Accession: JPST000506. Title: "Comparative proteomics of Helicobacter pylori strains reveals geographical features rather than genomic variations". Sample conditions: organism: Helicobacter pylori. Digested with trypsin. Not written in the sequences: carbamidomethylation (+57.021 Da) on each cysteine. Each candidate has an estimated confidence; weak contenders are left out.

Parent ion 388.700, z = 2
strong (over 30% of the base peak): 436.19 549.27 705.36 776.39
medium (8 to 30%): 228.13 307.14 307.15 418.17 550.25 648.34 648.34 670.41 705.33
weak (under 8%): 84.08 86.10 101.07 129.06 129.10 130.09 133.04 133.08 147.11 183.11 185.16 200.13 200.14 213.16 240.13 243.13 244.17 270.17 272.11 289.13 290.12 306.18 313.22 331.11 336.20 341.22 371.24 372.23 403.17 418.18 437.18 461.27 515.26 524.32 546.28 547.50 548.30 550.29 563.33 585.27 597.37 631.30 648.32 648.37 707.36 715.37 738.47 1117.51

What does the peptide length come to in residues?
Residues: 7.

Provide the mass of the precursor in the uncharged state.
Result 775.385 Da; calc: (m/z − 1.00728) × 2.

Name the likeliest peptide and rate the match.
1. AGVLECK, 0.99

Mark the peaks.
y4 at 549.27, y6 at 705.36, y3 at 436.19, prec at 776.39, y2 at 307.14, y5 at 648.34, b3 at 228.13, y3-H2O at 418.17, y1-H2O at 129.10, internal LEC at 403.17, a3 at 200.14, y2-NH3 at 290.12, internal LE at 243.13, immonium C(cam) at 133.04, b4 at 341.22, internal VL at 213.16

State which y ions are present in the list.
y2, y3, y4, y5 and y6.

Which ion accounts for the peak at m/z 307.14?
mz=307.14; ion=y2; description=the last 2 residues (CK), charge 1+